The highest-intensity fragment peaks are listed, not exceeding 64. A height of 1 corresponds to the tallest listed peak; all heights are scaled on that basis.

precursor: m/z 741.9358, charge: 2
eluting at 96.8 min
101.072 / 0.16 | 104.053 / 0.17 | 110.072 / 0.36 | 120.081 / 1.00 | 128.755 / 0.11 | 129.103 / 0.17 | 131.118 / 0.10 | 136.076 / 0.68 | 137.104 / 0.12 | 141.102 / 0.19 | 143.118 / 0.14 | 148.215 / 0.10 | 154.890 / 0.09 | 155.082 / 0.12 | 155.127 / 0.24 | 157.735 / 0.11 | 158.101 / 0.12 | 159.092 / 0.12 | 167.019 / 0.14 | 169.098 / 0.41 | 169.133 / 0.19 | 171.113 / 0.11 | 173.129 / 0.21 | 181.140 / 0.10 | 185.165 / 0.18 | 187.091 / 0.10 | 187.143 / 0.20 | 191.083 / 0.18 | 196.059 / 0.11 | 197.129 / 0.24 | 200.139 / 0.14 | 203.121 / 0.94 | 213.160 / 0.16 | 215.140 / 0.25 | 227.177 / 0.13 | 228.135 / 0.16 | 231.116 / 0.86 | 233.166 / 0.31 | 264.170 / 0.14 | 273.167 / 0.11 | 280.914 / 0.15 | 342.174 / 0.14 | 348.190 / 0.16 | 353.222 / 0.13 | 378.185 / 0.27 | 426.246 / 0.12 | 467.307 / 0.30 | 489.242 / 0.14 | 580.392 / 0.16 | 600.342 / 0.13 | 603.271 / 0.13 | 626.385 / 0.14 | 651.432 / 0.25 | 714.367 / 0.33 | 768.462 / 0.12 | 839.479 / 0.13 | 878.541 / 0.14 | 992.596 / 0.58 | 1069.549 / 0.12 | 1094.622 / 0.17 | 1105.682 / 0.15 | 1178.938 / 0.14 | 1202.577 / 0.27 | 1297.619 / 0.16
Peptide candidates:
- MVFINNIALAQIK[+8.0142], 0.99
Molecular formula: C62[13C]6H115N15[15N]2O17S | Monoisotopic mass: 1481.8520 Da | Explained intensity: 37% | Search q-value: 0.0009 | Protein match: Leucine-rich PPR motif-containing protein, mitochondrial (LRPPRC, P42704) | Protein positions: 1177-1189 | Protein's organism: Homo sapiens | Observed mass: 1481.857 Da
Annotated peaks: 120.081 Imm-F | 203.121 a2 | 231.116 b2 | 992.596 y9 | 467.307 y4 | 378.185 b3 | 651.432 y6 | 155.127 y1 | 104.053 Imm-M | 580.392 y5 | 101.072 Imm-Q | 1105.682 y10 | 489.242 internal FINN

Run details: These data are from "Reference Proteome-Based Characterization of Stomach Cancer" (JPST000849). Taxon: Homo sapiens. Digestion: trypsin. Note that the data were acquired on Q Exactive with HCD fragmentation.